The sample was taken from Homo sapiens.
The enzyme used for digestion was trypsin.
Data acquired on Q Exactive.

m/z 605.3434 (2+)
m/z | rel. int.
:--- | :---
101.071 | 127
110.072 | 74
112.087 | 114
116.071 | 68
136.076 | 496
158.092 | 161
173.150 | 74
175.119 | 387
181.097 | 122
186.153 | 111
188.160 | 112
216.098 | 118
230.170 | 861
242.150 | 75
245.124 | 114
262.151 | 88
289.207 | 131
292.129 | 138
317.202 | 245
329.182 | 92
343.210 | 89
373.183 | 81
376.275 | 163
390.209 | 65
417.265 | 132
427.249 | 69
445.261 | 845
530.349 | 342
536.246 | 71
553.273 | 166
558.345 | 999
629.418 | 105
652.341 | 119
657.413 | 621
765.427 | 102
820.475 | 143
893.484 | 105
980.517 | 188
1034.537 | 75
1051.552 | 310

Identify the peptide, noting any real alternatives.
{"[TMT6plex]-SQLVYQSR": 0.99}

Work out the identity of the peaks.
imm Q 101.071
imm R-17 112.087
imm Y 136.076
y1-17 158.092
y1 175.119
internal QS 216.098
whole tag 230.170
internal QL 242.150
y2-17 245.124
y2 262.151
a1 289.207
internal YQ 292.129
b1 317.202
y3-17 373.183
y3 390.209
a2 417.265
b2-18 427.249
b2 445.261
a3 530.349
y4-17 536.246
y4 553.273
b3 558.345
a4 629.418
y5 652.341
b4 657.413
y6 765.427
b5 820.475
y7 893.484

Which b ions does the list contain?
b1, b2, b3, b4 and b5.

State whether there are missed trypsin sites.
There are none.

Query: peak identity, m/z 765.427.
Identity of m/z 765.427: y6 - the last 6 residues (LVYQSR), charge 1+.